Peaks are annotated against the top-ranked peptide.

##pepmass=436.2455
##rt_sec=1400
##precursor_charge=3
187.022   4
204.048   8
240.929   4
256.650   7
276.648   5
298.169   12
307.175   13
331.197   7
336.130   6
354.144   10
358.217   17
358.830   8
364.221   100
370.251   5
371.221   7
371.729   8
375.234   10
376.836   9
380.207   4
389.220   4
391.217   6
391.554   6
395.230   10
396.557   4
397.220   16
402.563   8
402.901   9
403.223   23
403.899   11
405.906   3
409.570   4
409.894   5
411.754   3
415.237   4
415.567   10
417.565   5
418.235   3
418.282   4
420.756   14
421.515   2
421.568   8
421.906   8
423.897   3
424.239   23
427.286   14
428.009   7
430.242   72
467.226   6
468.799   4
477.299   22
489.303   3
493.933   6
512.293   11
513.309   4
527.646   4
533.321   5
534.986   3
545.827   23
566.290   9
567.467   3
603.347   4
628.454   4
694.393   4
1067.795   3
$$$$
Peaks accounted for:
| m/z | ion |
|---|---|
| 375.234 | y3 +TRV |
| 512.293 | y4 +H |
| 256.650 | y4++ |
| 307.175 | y5++ +T |
| 371.221 | y6++ +K |
| 420.756 | y7++ +V |
| 477.299 | y8++ +L |
| 545.827 | y9++ +H |
| 364.221 | y9+++ |
| 603.347 | y10++ +D |
| 402.563 | y10+++ |
| 354.144 | b3 +TDH |
| 467.226 | b4 +L |
| 566.290 | b5 +V |
| 694.393 | b6 +K |
| 298.169 | y5-H2O++ |
| 411.754 | y7-H2O++ |
| 336.130 | b3-H2O |
| 389.220 | b7-H2O++ |
| 430.242 | precursor-H2O+++ |
| 402.901 | y10+++ isotope |
Call: TDHLVKTHTRV
Assignment confidence: high
Modifications: none
Theoretical neutral mass: 1305.7153 Da
Share of listed intensity explained: 54%
Source protein: Small ribosomal subunit protein uS5 (RPS2, P15880)
Neutral mass: 1305.715 Da
Order not shown by the fragments: T9-V11

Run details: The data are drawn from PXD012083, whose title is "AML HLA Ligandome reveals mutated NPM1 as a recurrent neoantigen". The biological material was derived from Homo sapiens. Recorded for this sample: material: peripheral blood mononuclear cells; clinical group: acute myeloid leukemia; extract: HLA-bound peptides (immunoprecipitation). Prep note: protease digestion skipped. How were the ions fragmented? By CID.